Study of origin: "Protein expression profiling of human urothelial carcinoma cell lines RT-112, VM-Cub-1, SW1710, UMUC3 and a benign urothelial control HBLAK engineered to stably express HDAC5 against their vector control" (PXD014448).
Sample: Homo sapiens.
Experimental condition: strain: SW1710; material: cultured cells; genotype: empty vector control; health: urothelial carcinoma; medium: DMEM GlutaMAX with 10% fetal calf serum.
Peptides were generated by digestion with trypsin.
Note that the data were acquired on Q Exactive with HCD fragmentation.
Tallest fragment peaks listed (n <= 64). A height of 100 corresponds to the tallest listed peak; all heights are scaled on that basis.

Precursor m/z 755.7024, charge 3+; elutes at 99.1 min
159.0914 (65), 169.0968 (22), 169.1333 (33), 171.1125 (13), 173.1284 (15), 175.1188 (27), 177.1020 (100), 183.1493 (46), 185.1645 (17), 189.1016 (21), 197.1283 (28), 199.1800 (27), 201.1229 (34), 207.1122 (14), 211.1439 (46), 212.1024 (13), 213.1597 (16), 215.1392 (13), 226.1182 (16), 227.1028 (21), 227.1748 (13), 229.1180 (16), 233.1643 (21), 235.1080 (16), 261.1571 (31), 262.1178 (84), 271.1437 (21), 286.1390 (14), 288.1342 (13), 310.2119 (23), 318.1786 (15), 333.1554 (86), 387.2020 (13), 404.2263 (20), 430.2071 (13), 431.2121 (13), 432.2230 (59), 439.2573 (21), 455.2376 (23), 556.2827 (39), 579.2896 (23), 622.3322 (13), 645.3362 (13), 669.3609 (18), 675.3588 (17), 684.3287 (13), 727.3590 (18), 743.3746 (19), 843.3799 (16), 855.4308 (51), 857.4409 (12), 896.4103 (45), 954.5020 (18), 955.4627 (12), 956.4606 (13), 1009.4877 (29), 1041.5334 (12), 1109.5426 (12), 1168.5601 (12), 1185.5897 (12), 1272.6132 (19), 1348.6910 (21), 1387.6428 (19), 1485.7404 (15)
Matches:
1. [+57.0215]-FGAVFLWDSGSSVGEITGHNK	favoured
Observed mass: 2264.085 Da
Annotated peaks: {"261.1571": "y(2)", "455.2376": "y(4)", "556.2827": "y(5)", "669.3609": "y(6)", "855.4308": "y(8)", "954.5020": "y(9)", "1041.5334": "y(10)", "1185.5897": "y(12)", "1272.6132": "y(13)", "1387.6428": "y(14)", "262.1178": "b(2)", "333.1554": "b(3)", "432.2230": "b(4)", "579.2896": "b(5)", "1168.5601": "y(12)-NH3", "177.1020": "a(1)", "404.2263": "a(4)", "171.1125": "int AV", "197.1283": "int IT-H2O", "215.1392": "int IT", "286.1390": "int VGE", "318.1786": "int AVF", "159.0914": "Imm-W"}